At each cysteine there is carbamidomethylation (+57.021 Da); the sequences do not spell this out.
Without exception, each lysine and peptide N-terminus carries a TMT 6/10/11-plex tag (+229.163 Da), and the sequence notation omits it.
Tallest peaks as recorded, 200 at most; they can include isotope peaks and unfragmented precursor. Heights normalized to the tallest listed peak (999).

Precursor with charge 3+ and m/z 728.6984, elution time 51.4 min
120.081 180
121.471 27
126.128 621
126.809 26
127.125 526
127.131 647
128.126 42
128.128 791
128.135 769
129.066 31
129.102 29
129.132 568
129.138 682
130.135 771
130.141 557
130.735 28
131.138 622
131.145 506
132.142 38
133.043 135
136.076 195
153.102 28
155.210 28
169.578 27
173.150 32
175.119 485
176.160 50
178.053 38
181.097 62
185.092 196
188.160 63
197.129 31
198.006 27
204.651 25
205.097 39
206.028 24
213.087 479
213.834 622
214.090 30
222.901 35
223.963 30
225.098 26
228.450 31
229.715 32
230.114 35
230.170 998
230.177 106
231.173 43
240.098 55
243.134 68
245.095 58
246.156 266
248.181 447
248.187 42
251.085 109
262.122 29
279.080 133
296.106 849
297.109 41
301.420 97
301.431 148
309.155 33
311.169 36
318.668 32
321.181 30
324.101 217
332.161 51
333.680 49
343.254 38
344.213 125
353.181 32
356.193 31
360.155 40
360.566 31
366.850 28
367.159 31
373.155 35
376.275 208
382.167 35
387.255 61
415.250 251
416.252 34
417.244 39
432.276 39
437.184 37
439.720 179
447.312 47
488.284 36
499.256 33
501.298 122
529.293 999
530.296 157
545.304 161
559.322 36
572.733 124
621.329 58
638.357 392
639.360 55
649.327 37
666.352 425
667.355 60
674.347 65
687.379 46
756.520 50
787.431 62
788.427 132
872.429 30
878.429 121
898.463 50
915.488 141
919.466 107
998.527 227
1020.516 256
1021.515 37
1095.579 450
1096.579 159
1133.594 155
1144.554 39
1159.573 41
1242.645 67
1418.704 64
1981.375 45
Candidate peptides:
1. NANHPDFPM[Oxidation]QIEQLER	90%
2. NANHPDFP[Oxidation]MQIEQLER	10%
Modifications: oxidation on M9
Monoisotopic mass: 2183.0632 Da
Cleavages seen: 12 of 15
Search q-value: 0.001
Precursor neutral mass: 2183.073 Da
Cleavage: one end was not made by the enzyme
Residues whose order the peaks leave open: P5-D6, P8-M9, L14-E15
Interpreted peaks for the first candidate: y1 = 175.119, y3 = 417.244, y4 = 545.304, y5 = 674.347, y6 = 787.431, y7 = 915.488, y9 = 1159.573, b1 = 344.213, b2 = 415.250, b3 = 529.293, b4 = 666.352, b4^2 = 333.680, b6 = 878.429, b6^2 = 439.720, y7-NH3 = 898.463, y8-CH4SO = 998.527, y9-CH4SO = 1095.579, y10-CH4SO = 1242.645, b4-NH3 = 649.327, a2 = 387.255, a3 = 501.298, a4 = 638.357, internal PDF = 360.155, internal PM[Oxidation]Q = 373.155, Imm-F = 120.081, tag ion = 230.170, reporter ion = 126.128, reporter ion = 127.125, reporter ion = 127.131, reporter ion = 128.126, reporter ion = 128.128, reporter ion = 128.135, reporter ion = 129.132, reporter ion = 129.138, reporter ion = 130.135, reporter ion = 130.141, reporter ion = 131.138, reporter ion = 131.145, reporter ion M+1 = 132.142, tag ion M+1 = 231.173, b2 M+1 = 416.252, b3 M+1 = 530.296, a4 M+1 = 639.360, b4 M+1 = 667.355, y9-CH4SO M+1 = 1096.579

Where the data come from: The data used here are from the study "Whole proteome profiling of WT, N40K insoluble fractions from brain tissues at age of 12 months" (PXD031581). The material is from Mus musculus. The sample: run type: fraction series; material: hippocampus; time: 12 months of age; extract: RIPA-insoluble fraction (8 M urea, 2% SDS); tmt mix: wild type and N40K transgenic; fraction: 33. Enzyme used for proteolysis: trypsin. Spectra from Q Exactive HF, fragmentation method HCD.